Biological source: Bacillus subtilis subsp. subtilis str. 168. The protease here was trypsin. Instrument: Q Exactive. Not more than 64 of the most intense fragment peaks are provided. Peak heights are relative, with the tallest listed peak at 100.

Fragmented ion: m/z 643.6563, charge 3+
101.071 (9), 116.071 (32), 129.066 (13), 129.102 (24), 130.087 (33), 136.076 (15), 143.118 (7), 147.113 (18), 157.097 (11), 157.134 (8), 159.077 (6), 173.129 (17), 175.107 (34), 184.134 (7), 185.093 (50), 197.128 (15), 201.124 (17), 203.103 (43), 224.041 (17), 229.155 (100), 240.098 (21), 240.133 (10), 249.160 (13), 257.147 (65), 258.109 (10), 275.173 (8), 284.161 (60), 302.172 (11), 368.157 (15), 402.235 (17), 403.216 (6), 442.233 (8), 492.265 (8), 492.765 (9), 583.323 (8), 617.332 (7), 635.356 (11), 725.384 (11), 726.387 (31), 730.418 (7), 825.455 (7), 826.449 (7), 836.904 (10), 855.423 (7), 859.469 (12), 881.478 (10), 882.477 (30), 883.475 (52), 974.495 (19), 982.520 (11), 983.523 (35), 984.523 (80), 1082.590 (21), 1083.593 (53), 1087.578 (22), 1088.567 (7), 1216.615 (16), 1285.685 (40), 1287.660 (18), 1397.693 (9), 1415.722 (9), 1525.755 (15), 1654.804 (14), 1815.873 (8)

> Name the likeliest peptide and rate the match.
IE(+14.02)EQQAELDEIRGEQK (prob. 90%)

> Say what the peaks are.
ion	m/z
Q immonium	101.071
y1-H2O	129.102
y1-NH3	130.087
y1	147.113
a2	229.155
b2	257.147
y2	275.173
QAEL internal	442.233
y5	617.332
y6	730.418
y14++	836.904
y7	859.469
y8	974.495
y9	1087.578
y10	1216.615
y11	1287.660
y12-H2O	1397.693
y12	1415.722
b13	1525.755
b14	1654.804
y15	1815.873

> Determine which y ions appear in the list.
y1, y2, y5, y6, y7, y8, y9, y10, y11, y12, y14 and y15.

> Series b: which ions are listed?
b2, b13 and b14.

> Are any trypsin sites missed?
Count: 1. Location: after R12.

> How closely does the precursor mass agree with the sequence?
Computed m/z 643.6568, giving -0.8 ppm error.